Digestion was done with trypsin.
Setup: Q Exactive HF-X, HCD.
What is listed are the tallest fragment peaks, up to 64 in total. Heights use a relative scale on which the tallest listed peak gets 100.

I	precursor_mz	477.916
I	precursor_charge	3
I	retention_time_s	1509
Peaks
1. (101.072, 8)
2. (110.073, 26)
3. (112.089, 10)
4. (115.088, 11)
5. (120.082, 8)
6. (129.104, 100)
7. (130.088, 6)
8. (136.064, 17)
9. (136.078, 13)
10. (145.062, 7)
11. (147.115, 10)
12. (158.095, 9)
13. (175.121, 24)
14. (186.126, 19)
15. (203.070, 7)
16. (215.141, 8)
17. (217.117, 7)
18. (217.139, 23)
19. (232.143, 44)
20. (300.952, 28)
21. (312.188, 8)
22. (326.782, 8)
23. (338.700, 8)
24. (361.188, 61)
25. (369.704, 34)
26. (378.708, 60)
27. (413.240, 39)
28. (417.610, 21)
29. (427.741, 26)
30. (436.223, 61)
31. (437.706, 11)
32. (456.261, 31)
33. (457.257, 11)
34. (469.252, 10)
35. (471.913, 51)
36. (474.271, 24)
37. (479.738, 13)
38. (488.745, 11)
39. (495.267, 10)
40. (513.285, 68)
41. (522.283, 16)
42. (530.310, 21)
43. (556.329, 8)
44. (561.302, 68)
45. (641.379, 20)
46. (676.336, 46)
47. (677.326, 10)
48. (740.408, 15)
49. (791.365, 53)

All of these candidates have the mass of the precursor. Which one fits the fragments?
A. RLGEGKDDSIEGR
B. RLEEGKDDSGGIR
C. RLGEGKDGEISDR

The peptide is RLGEGKDDSIEGR (A). b and y ions that find a matching peak: 14 for A, 1 for B and 8 for C.

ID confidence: 0.99
Fragment matches:
- y1, 175.121
- y2, 232.143
- y3, 361.188
- y4, 474.271
- y5, 561.302
- y6, 676.336
- y7, 791.365
- y9^2, 488.745
- b4, 456.261
- b5, 513.285
- b6, 641.379
- b7^2, 378.708
- b8^2, 436.223
- b9^2, 479.738
- y1-NH3, 158.095
- b6-H2O^2, 312.188
- b7-H2O^2, 369.704
- precursor-H2O^3, 471.913
- internal-GK, 186.126
- internal-DS, 203.070
- R-NH3 immonium, 112.089